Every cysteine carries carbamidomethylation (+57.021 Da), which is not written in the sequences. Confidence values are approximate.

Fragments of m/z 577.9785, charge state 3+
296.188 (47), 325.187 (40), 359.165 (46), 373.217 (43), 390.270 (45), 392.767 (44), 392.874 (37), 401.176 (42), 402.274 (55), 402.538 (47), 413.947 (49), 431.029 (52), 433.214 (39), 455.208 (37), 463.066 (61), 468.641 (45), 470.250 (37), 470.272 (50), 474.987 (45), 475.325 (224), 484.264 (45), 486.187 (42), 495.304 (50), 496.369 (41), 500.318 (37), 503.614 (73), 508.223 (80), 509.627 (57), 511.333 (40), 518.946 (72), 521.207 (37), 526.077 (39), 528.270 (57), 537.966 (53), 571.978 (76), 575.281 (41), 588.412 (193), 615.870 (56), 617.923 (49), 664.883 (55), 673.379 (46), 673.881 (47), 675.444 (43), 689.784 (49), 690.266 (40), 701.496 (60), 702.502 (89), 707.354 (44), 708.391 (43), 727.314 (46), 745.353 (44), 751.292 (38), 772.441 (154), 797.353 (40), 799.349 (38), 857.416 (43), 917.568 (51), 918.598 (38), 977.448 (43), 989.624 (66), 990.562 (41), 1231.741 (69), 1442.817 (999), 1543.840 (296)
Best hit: GMTPDQ(+0.98)LADTLISLKK
Est. probability: 90%
Monoisotopic mass: 1730.9124 Da
Matched intensity: 48%
Backbone bonds with an ion: 8 of 15
Protein: Large ribosomal subunit protein uL29 (rpmC, B8H4E2)
Position in protein: 8-23
Observed mass: 1730.914 Da
Marked peaks:
y13 1442.817
y14 1543.840
y4 475.325
y5 588.412
y14++ 772.441
precursor-H2O+++ 571.978
y6 701.496
y11++ 615.870
y8 917.568
y12++ 13C 673.881
y12++ 673.379
y7-H2O++ 392.767
b8-H2O 797.353

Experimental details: Sample: Caulobacter vibrioides NA1000. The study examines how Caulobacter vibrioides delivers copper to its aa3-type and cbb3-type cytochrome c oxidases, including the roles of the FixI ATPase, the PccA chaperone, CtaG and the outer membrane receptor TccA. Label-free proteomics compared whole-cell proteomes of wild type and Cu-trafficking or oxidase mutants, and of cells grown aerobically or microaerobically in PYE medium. The protease here was trypsin. Spectrometer: timsTOF Pro.